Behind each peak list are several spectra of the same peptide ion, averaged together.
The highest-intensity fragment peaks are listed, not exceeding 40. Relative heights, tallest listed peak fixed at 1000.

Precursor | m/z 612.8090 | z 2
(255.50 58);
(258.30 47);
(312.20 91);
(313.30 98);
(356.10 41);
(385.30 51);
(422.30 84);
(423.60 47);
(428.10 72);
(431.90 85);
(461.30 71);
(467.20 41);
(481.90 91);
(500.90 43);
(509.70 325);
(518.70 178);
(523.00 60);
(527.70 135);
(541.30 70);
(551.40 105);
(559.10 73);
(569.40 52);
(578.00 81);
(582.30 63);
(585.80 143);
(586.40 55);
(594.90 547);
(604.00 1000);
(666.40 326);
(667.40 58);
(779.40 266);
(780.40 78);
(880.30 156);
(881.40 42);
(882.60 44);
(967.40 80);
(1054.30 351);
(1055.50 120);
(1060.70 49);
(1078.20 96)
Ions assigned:
422.30: y3
551.40: y4
666.40: y5
779.40: y6
880.30: y7
967.40: y8
1054.30: y9
527.70: y9++
559.10: b6
1078.20: b10
431.90: y7-H2O++
518.70: y9-H2O++
428.10: b5-H2O
541.30: b6-H2O
604.00: precursor-H2O++
667.40: y5 13C
780.40: y6 13C
881.40: y7 13C
1055.50: y9 13C
Hits:
1. VASSTIDEFQK (prob. 99%)
Modifications: none
Chemical formula: C53H85N13O20
Calculated monoisotopic mass: 1223.6034 Da
Matched intensity: 62%
Protein: Phosphatidylinositol 4-kinase stt4 (stt4, Q9USR3)
Location: 780-790
Taxon: Schizosaccharomyces pombe

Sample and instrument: The sample comes from Schizosaccharomyces pombe. Fragment ions were generated by CID. Fragment masses are of low resolution, good to about 0.5 m/z.